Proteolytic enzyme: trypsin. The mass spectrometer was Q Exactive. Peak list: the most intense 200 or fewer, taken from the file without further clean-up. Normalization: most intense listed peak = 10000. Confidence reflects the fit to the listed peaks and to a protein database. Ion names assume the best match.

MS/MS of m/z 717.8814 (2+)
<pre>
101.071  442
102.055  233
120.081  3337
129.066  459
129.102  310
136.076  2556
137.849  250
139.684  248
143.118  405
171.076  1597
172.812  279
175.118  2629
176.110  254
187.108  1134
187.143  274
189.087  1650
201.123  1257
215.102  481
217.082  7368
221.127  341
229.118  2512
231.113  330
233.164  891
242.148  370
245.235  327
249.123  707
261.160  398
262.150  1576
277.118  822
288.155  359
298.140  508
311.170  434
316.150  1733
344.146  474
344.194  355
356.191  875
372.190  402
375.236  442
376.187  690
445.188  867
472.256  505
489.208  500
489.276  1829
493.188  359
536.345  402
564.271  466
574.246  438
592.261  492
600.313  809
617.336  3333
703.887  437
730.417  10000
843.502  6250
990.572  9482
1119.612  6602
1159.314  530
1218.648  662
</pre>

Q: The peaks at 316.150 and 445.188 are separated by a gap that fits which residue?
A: The peaks are 129.038 apart, matching glutamate (E) with residue mass 129.043.

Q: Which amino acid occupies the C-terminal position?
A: That is arginine (R).

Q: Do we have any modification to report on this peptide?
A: No, there is none to report.

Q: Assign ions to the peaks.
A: y1 (175.118); y2 (262.150); y3 (375.236); y4 (489.276); y5 (617.336); y6 (730.417); y7 (843.502); y8 (990.572); y9 (1119.612); b2 (217.082); b3 (316.150); b4 (445.188); b5 (592.261); y4-17 (472.256); y5-17 (600.313); b3-18 (298.140); b5-18 (574.246); a2 (189.087); a3 (288.155); DV-28 internal (187.108); IS internal (201.123); DV internal (215.102); VE internal (229.118); FI-28 internal (233.164); LQ internal (242.148); EF-28 internal (249.123); FI internal (261.160); EF internal (277.118); DVE internal (344.146); LQN internal (356.191); VEF internal (376.187); Imm-Q (101.071); Imm-E (102.055); Imm-F (120.081)

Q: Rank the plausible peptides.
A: TDVEFILQNISR - 0.99

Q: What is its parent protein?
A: AlwI restriction endonuclease (HMPREF9195_00331, A0AA87NUA6, Treponema medium), residues 267 to 278.